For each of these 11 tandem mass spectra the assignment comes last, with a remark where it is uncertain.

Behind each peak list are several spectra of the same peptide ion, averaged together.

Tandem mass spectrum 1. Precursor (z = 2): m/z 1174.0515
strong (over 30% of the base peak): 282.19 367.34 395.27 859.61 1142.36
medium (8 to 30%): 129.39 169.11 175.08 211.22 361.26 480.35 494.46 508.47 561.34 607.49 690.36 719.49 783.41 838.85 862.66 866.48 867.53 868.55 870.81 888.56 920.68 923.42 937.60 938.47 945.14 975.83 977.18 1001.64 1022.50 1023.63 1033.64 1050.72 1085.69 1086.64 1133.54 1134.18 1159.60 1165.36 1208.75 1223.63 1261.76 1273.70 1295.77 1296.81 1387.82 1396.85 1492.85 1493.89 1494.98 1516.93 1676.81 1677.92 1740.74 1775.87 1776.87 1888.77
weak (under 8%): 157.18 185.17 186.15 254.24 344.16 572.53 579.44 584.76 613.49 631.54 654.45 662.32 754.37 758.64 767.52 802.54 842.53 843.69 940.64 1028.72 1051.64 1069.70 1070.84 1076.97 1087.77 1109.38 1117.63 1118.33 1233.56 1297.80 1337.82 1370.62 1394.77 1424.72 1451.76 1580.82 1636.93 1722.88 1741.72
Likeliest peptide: LPAILVC(+57.02)ENNHYGM(+15.99)GTAEWR (confidence 0.99)
Modifications: carbamidomethylation on C7 and oxidation on M14
Fragment ions:
y1-H2O: 157.18
y1: 175.08
b2: 211.22
a3: 254.24
b3: 282.19
y2-NH3: 344.16
y2: 361.26
a4: 367.34
b4: 395.27
a5: 480.35
b5: 508.47
y4: 561.34
a6: 579.44
b6: 607.49
b11²⁺: 631.54
y5: 662.32
y6: 719.49
b7: 767.52
y7: 866.48
y14²⁺: 870.81
y15²⁺ or b17-H2O²⁺: 920.68
y8: 923.42
y16²⁺: 977.18
y17²⁺: 1033.64
y19²⁺: 1117.63
precursor-H2O²⁺: 1165.36
y10: 1223.63
b11: 1261.76
b12: 1424.72
y12: 1451.76
y13: 1580.82
y14-H2O: 1722.88
y14: 1740.74
y14+i: 1741.72

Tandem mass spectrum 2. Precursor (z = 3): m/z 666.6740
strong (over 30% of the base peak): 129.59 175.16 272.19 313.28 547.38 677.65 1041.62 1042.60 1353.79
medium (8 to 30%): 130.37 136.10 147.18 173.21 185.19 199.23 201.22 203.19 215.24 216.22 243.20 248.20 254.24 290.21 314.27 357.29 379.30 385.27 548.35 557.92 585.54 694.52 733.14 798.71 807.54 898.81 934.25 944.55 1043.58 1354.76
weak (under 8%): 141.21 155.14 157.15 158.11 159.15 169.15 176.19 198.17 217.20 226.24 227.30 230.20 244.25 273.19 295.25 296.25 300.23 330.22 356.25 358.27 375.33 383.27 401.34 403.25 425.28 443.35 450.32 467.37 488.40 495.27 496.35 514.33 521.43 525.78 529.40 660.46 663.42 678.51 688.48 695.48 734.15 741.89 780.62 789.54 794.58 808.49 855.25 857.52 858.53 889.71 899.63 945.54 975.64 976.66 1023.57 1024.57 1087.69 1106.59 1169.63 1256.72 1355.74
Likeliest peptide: MASILEPSKPSYFPAMTK (confidence 0.99)
Modifications: none
Fragment ions:
imm(Y): 136.10
y1: 147.18
a2: 175.16
b2-H2O: 185.19
b2: 203.19
y2-H2O: 230.20
y2: 248.20
b3-H2O: 272.19
b3: 290.21
a4: 375.33
y3: 379.30
b4-H2O: 385.27
b4: 403.25
y4: 450.32
a5: 488.40
y9²⁺: 521.43
y5-H2O: 529.40
y5: 547.38
y5+i: 548.35
y10²⁺: 585.54
y12²⁺: 677.65
y6: 694.52
y6+i: 695.48
y13-H2O²⁺: 733.14
y13²⁺: 741.89
y14²⁺: 798.71
y15²⁺: 855.25
y7: 857.52
y7+i: 858.53
y16²⁺: 898.81
y17²⁺: 934.25
y8: 944.55
y8+i: 945.54
y9-H2O: 1023.57
y9: 1041.62
y9+i: 1042.60
y10: 1169.63
y11: 1256.72
y12: 1353.79
y12+i: 1354.76

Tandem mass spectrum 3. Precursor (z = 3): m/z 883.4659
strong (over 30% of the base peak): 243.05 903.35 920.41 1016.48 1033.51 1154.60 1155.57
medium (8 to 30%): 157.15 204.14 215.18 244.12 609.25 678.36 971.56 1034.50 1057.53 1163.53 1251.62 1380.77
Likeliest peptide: QELVHANQIFAQ(+0.98)NPSWPVIAVTGK (confidence 0.40); alternatively QELVHANQIFAQN(+0.98)PSWPVIAVTGK (confidence 0.35); alternatively QELVHAN(+0.98)QIFAQNPSWPVIAVTGK (confidence 0.10); alternatively QELVHANQ(+0.98)IFAQNPSWPVIAVTGK (confidence 0.05)
Localization is not certain.
Fragment ions, taking the likeliest candidate:
y2: 204.14
b6: 678.36
b8-NH3: 903.35
b8: 920.41
b9-NH3: 1016.48
b9: 1033.51
b9+i: 1034.50
y10: 1057.53
y11: 1154.60
y11+i: 1155.57
b10-NH3 or b21-H2O²⁺: 1163.53
b11 or b23²⁺: 1251.62
b12: 1380.77

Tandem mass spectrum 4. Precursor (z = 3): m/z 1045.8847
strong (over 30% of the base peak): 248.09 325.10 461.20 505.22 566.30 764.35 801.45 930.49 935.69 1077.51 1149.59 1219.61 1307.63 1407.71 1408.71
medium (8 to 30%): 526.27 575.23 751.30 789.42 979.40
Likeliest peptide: LQPQVVVTGM(+15.99)AQFEAITSAAFENLLNVTK (confidence 0.90)
Modifications: oxidation on M10; Source protein: Methionine S-methyltransferase (MMT1, Q8W519)
Fragment ions:
y2: 248.09
y4: 461.20
b10-H2O²⁺: 526.27
b5: 566.30
y10²⁺: 575.23
b7: 764.35
y7: 801.45
y8: 930.49
y9: 1077.51
y11: 1219.61
y13: 1407.71
y13+i: 1408.71

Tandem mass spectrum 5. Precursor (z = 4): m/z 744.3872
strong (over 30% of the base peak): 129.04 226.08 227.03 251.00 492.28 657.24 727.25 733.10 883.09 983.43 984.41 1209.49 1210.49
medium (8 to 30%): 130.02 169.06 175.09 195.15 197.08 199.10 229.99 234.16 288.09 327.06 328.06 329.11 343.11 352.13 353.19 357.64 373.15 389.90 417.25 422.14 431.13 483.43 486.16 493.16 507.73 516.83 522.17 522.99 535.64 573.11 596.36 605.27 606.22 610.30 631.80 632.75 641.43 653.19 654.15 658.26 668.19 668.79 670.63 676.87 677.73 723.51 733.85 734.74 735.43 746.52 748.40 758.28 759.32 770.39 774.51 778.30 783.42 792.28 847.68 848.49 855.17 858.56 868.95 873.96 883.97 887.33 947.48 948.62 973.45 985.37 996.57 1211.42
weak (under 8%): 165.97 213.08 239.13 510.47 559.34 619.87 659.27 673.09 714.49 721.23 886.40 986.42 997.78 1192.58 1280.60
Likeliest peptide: PKPVPKPQTPPPAETQ(+0.98)APEPQTPEQQR (confidence 0.90)
Modifications: deamidation on Q16
Fragment ions:
y1: 175.09
b2: 226.08
y5²⁺: 329.11
b4: 422.14
y3: 431.13
y8²⁺: 492.28
y10²⁺: 605.27
y5: 657.24
y5+i: 658.26
b13²⁺: 668.79
b14²⁺: 733.10
y6: 758.28
b15-H2O²⁺: 774.51
b15²⁺: 783.42
y7: 886.40
b9: 973.45
y8: 983.43
b19²⁺: 996.57
y10-NH3: 1192.58
y10: 1209.49
y10+i: 1210.49
y11: 1280.60

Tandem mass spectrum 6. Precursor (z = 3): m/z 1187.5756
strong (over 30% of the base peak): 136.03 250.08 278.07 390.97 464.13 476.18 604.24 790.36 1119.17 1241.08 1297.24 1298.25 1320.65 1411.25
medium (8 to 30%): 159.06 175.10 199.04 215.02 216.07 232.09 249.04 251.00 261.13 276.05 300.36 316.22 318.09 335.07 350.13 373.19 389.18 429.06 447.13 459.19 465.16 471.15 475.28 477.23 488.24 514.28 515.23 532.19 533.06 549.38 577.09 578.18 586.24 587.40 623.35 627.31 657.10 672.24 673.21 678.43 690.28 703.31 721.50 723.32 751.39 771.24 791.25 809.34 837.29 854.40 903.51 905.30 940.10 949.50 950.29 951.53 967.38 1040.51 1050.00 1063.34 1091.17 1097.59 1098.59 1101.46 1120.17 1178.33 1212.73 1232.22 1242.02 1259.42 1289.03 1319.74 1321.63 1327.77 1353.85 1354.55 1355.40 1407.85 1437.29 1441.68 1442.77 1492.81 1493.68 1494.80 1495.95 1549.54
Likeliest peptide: NYGELYNILGWGEEYFAVN(+0.98)TEGHLSVKPFGR (confidence 0.99)
Modifications: deamidation on N19
Fragment ions:
imm(Y): 136.03
imm(W): 159.06
y1: 175.10
y2-NH3: 215.02
y2: 232.09
a2: 250.08
b2: 278.07
b3-NH3: 318.09
b3: 335.07
b4-NH3: 447.13
y4-NH3: 459.19
b4: 464.13
b4+i: 465.16
y4: 476.18
y4+i: 477.23
y10²⁺: 549.38
b5: 577.09
b5+i: 578.18
y5-H2O: 586.24
y5-H2O+i: 587.40
y5: 604.24
y6: 703.31
y7: 790.36
y7+i: 791.25
b7-NH3: 837.29
b7: 854.40
y8: 903.51
b8: 967.38
y9: 1040.51
y19²⁺: 1091.17
y10: 1097.59
y10+i: 1098.59
y20²⁺: 1119.17
y21²⁺: 1212.73
y22²⁺: 1241.08
y23²⁺: 1297.24
b23-H2O²⁺: 1320.65
y12: 1327.77
y25²⁺: 1411.25
y13: 1442.77
y26²⁺: 1492.81
y27²⁺: 1549.54

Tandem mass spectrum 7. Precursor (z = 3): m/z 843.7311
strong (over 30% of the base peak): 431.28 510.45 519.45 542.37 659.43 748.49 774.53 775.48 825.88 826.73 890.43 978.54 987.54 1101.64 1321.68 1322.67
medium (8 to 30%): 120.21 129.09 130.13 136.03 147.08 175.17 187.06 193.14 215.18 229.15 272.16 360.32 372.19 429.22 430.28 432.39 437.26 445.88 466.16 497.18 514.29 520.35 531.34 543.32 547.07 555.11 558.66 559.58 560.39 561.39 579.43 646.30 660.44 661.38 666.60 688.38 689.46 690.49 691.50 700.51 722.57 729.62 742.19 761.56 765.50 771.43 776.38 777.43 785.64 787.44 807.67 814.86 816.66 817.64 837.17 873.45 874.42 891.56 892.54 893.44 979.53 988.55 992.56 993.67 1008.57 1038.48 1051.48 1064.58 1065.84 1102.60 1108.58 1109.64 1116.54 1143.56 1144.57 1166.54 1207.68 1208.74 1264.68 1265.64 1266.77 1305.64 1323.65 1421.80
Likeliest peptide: RAGGTVFSNM(+15.99)AVGYNN(+0.98)VDVEAANR (confidence 0.45); alternatively RAGGTVFSNM(+15.99)AVGYN(+0.98)NVDVEAANR (confidence 0.25); alternatively RAGGTVFSN(+0.98)M(+15.99)AVGYNNVDVEAANR (confidence 0.25)
Localization is not certain.
Fragment ions, taking the likeliest candidate:
imm(F): 120.21
a1: 129.09
imm(Y): 136.03
y1: 175.17
y3: 360.32
y4: 431.28
b9²⁺: 445.88
b10²⁺: 519.45
b6: 542.37
y5: 560.39
y6: 659.43
y6+i: 660.44
b7: 689.46
a8: 748.49
b15²⁺: 771.43
y7: 774.53
y7+i: 775.48
y8 or b9-NH3: 873.45
b9: 890.43
b9+i: 891.56
y9: 988.55
y10: 1102.60
b11: 1108.58
b12: 1207.68
b12+i: 1208.74
b13: 1264.68
y11: 1265.64
y11+i: 1266.77
y12-NH3: 1305.64
y12: 1322.67
y12+i: 1323.65
y13: 1421.80

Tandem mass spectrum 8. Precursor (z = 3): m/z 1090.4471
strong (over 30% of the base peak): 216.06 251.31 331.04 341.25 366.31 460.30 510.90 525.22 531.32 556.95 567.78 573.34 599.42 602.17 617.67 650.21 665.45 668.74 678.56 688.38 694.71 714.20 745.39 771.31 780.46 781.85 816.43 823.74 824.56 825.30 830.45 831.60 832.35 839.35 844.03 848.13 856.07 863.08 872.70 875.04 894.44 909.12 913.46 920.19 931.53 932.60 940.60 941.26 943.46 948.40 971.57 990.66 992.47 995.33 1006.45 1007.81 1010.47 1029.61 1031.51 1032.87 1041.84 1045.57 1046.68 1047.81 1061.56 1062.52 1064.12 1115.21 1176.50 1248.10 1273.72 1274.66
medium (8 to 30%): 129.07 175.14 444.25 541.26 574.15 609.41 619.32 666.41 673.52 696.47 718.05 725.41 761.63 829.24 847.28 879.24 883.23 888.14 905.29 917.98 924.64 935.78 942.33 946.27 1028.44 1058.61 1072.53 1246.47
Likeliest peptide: LHDDHNDVDNASEGGSM(+15.99)AN(+0.98)DLNDAGDINNGR (confidence 0.55); alternatively LHDDHNDVDNASEGGSM(+15.99)ANDLN(+0.98)DAGDINNGR (confidence 0.40)
Localization is not certain.
Fragment ions, taking the likeliest candidate:
y1: 175.14
b3: 366.31
y4: 460.30
b9²⁺: 531.32
y5: 573.34
y5+i: 574.15
y6: 688.38
y7: 745.39
y8: 816.43
b16²⁺: 832.35
b7 or y16²⁺: 847.28
y9: 931.53
y10-NH3: 1028.44
y10: 1045.57
y10+i: 1046.68
b9: 1061.56
b11: 1246.47
y12: 1273.72

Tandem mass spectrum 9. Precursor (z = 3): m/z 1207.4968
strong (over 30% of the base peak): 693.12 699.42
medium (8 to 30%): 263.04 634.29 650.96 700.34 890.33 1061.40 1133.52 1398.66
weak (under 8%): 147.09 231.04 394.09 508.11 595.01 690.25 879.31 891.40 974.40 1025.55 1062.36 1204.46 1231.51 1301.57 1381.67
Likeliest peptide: M(+15.99)DTDDVPSDPAAGSDVTM(+15.99)QEQPPAAGN(+0.98)GAQDNEEK (confidence 0.75); alternatively M(+15.99)DTDDVPSDPAAGSDVTM(+15.99)QEQPPAAGNGAQ(+0.98)DNEEK (confidence 0.10)
Localization is not certain.
Fragment ions, taking the likeliest candidate:
y1: 147.09
b2: 263.04
y5: 634.29
b6: 693.12
y8: 890.33
y8+i: 891.40
a10: 1061.40
y11: 1133.52
y12: 1204.46
b12: 1231.51
y13: 1301.57
y14-NH3: 1381.67
y14: 1398.66

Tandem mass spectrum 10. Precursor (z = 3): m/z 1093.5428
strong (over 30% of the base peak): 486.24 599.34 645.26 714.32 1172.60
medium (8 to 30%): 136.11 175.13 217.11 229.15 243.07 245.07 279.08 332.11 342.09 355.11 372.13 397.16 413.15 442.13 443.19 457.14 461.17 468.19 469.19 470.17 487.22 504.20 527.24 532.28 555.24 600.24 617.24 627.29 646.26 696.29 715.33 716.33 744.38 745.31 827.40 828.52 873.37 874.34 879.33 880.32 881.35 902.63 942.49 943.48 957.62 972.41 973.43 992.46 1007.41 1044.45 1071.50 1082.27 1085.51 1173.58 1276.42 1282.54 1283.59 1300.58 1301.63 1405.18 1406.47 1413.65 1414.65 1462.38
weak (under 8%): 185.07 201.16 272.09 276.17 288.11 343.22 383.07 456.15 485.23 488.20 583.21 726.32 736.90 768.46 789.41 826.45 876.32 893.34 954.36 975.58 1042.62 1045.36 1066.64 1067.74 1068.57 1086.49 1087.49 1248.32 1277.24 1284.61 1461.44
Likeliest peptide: PFSEALVEVLYNMN(+0.98)QEIQTEDIDLPLTR (confidence 0.40); alternatively PFSEALVEVLYN(+0.98)MNQEIQTEDIDLPLTR (confidence 0.20); alternatively PFSEALVEVLYNMNQ(+0.98)EIQTEDIDLPLTR (confidence 0.20); alternatively PFSEALVEVLYNMNQEIQ(+0.98)TEDIDLPLTR (confidence 0.15)
Localization is not certain.
Source protein: ATP synthase subunit gamma, chloroplastic (P0C1M0)
Fragment ions, taking the likeliest candidate:
imm(Y): 136.11
y1: 175.13
a2: 217.11
b2: 245.07
y2: 276.17
b3: 332.11
y3-NH3: 372.13
b4-H2O: 443.19
b4: 461.17
y4-H2O: 468.19
y4-NH3: 469.19
y4: 486.24
y4+i: 487.22
a5: 504.20
b5: 532.28
y5: 599.34
y5+i: 600.24
a6: 617.24
b6-H2O: 627.29
b6: 645.26
b6+i: 646.26
y6: 714.32
y6+i: 715.33
b7-H2O: 726.32
b7: 744.38
b7+i: 745.31
y7: 827.40
y7+i: 828.52
b8: 873.37
b8+i: 874.34
y15²⁺: 893.34
y8: 942.49
y8+i: 943.48
b9-H2O: 954.36
b9: 972.41
b9+i: 973.43
y9: 1071.50
b10: 1085.51
b10+i: 1086.49
precursor-H2O³⁺: 1087.49
y10: 1172.60
y10+i: 1173.58
y11: 1300.58
y11+i: 1301.63
y12: 1413.65
y12+i: 1414.65

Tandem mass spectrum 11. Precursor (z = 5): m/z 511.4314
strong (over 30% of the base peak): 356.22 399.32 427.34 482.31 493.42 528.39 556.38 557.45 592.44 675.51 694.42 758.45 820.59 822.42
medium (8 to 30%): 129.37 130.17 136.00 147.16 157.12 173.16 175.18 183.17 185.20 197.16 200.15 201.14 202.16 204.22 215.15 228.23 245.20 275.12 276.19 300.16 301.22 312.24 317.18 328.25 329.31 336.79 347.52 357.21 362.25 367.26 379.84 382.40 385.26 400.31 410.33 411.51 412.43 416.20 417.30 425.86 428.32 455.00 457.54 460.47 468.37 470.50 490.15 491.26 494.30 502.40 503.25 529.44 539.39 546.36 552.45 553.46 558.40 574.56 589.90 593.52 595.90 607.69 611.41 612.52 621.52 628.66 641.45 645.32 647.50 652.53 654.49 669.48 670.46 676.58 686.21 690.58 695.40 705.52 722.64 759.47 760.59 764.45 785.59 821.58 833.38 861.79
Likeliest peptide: RAQAELVDYHGSGM(+15.99)SIM(+15.99)EM(+15.99)SHR (confidence 0.99)
Modifications: oxidation on M14, oxidation on M17 and oxidation on M19
Fragment ions:
y1: 175.18
b2: 228.23
y2: 312.24
a3: 328.25
b3: 356.22
b3+i: 357.21
y3: 399.32
y3+i: 400.31
b4-NH3: 410.33
b4: 427.34
b4+i: 428.32
b5-NH3: 539.39
y4: 546.36
b5: 556.38
b5+i: 557.45
b10²⁺: 592.44
b6: 669.48
b6+i: 670.46
y5: 675.51
y5+i: 676.58
y6: 822.42

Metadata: The sample under study is from Zea mays. Precursors were fragmented using HCD. MS2 resolution: low (0.5 m/z tolerance).